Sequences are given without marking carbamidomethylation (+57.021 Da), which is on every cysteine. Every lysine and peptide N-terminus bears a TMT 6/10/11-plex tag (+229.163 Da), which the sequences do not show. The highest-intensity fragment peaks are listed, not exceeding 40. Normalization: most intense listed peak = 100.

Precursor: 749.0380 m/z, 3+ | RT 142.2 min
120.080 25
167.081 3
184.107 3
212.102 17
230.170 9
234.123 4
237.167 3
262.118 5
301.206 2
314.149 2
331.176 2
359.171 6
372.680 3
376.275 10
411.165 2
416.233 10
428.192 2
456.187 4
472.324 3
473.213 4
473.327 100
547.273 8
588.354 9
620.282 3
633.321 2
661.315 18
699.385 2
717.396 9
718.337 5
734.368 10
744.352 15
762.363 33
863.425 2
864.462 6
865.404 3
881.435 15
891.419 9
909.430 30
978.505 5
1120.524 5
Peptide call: ADMNTFPNFNFEDPK
Chance of being right: 99%
Elemental formula: C96[13C]8H151N21[15N]2O30S; Calculated mass: 2244.0927 Da; Mass error: -0.2 ppm; Share of listed intensity explained: 92%; Bond coverage: 13 of 14; Organism: Felis catus; Neutral mass: 2244.092 Da; Order not shown by the fragments: P7-N8
Assignments:
immonium F 120.080
PN-CO internal 184.107
PN internal 212.102
whole tag 230.170
NF-CO internal 234.123
y2++ 237.167
NF internal 262.118
b1 301.206
FPN internal 359.171
y1 376.275
b2 416.233
PNFN internal 473.213
y2 473.327
b3 547.273
y3 588.354
PNFNF internal 620.282
a4 633.321
b4 661.315
y4-H2O 699.385
y4 717.396
a5 734.368
b5-H2O 744.352
b5 762.363
y5 864.462
a6 881.435
b6-H2O 891.419
b6 909.430
y6 978.505
b8 1120.524

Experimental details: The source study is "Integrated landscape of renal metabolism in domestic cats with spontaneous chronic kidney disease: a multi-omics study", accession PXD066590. The specimen is from Felis catus. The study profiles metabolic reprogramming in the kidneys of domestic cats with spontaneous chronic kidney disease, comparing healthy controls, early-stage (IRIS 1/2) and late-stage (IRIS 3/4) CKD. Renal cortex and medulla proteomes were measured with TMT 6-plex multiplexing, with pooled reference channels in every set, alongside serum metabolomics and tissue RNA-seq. Proteolysis: trypsin. Data acquired on Orbitrap Fusion Lumos.